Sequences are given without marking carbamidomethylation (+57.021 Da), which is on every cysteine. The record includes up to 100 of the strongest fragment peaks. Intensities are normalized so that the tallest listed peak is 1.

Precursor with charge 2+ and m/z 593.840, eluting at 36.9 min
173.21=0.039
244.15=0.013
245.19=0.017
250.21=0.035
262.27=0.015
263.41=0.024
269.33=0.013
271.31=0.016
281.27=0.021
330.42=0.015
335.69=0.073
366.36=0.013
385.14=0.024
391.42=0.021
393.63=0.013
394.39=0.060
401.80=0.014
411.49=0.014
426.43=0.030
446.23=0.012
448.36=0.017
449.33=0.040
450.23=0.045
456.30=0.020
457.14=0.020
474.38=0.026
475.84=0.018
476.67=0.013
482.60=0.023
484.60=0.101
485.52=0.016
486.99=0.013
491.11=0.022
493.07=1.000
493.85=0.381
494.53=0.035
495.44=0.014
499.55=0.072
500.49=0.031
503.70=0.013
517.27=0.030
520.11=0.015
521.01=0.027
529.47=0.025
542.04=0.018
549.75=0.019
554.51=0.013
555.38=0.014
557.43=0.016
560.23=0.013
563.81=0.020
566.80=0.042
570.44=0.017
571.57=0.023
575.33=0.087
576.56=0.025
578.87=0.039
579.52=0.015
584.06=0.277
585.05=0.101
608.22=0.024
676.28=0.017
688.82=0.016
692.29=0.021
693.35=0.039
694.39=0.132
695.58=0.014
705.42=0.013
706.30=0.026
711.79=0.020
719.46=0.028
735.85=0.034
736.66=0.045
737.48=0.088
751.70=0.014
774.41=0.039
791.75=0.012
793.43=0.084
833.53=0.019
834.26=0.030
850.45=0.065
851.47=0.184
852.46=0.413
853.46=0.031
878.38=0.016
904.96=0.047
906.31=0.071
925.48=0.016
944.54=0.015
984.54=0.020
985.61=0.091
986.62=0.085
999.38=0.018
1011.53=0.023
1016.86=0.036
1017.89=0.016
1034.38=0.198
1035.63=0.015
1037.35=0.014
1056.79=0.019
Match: SLK[+6.0201]DEDVLQK[+6.0201] (0.99)
Modified residues: a heavy SILAC label on K3 and a heavy SILAC label on K10 | Protein: Very-long-chain enoyl-CoA reductase (Tecr, Q9CY27) | Location: 58-67 | Species: Mus musculus | Neutral mass: 1185.665 Da | Order taken from the database: S1-K3, E5-D6
Fragment matches: 173.21 a2, 281.27 y2, 394.39 y3, 450.23 b4, 493.07 y4, 694.39 b6, 695.58 b6 13C, 719.46 y6-H2O, 737.48 y6, 793.43 b7, 852.46 y7, 853.46 y7 13C, 1034.38 b9

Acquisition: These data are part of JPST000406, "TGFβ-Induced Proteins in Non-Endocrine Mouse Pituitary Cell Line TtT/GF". The sample is from Mus musculus. The sample: strain: TtT/GF; material: cultured cells; silac mix: vehicle (light) and TGFβ (heavy); fraction: fraction 4. The digest was prepared with trypsin. The instrument was LTQ Orbitrap. The fragment scans are low resolution (about ±0.5 m/z).